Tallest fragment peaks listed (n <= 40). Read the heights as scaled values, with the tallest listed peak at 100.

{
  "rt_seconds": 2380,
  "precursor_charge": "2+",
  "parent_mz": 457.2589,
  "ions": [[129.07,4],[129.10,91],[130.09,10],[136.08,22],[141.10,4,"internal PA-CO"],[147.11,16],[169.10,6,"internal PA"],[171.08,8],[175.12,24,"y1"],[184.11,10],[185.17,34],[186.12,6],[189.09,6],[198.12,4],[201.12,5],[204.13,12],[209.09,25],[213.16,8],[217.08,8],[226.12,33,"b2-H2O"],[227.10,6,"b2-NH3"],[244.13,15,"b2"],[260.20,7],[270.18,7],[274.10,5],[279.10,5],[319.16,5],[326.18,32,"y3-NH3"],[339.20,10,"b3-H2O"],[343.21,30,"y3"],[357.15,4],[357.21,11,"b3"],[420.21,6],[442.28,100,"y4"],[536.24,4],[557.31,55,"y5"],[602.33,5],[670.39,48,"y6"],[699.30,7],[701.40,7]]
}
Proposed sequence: N(+0.98)KLDVPAR
Reliability: probable
Modified residues: deamidation on N1
Formula: C39H68N12O13
Error: +0.4 ppm
Explained intensity: 53%
Organism: Fusobacterium nucleatum
Residues the ladder does not order: N1-K2, P6-A7

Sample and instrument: Source organism: Fusobacterium nucleatum subsp. nucleatum ATCC 23726. The sample: strain: ATCC 23726; material: cells; genome: NZ_CP028109.1. Enzymatic digestion was performed using trypsin. Mass spectrometer: Orbitrap Fusion. Fragmentation method: HCD.